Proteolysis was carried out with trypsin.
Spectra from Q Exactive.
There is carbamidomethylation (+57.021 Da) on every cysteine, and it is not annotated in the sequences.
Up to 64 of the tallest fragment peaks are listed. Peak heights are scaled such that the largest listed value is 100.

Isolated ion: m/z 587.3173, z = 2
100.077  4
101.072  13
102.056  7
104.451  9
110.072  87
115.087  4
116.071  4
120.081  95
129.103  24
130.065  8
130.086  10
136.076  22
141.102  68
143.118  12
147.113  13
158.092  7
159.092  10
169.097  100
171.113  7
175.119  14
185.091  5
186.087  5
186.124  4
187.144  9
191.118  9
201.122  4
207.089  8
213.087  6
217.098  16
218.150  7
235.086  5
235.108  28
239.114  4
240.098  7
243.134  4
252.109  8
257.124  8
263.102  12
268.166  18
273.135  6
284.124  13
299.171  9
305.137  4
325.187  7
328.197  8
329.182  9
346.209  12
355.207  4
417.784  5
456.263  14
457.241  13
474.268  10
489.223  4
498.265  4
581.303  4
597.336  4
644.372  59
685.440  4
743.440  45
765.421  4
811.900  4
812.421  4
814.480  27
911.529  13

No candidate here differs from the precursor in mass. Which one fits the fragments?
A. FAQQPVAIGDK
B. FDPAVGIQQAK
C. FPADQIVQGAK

B: FDPAVGIQQAK.

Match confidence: almost certain, 99%
Fragment ions: immonium Q at 101.07, immonium F at 120.08, y1-H2O at 129.10, y1-NH3 at 130.09, y1 at 147.11, y2-NH3 at 201.12, y2 at 218.15, a2 at 235.11, b2 at 263.10, internal PAV at 268.17, internal DPA at 284.12, internal GIQ at 299.17, internal PAVG at 325.19, y3-H2O at 328.20, y3-NH3 at 329.18, y3 at 346.21, y4-NH3 at 457.24, y4 at 474.27, y6 at 644.37, y7 at 743.44, y8 at 814.48, y9 at 911.53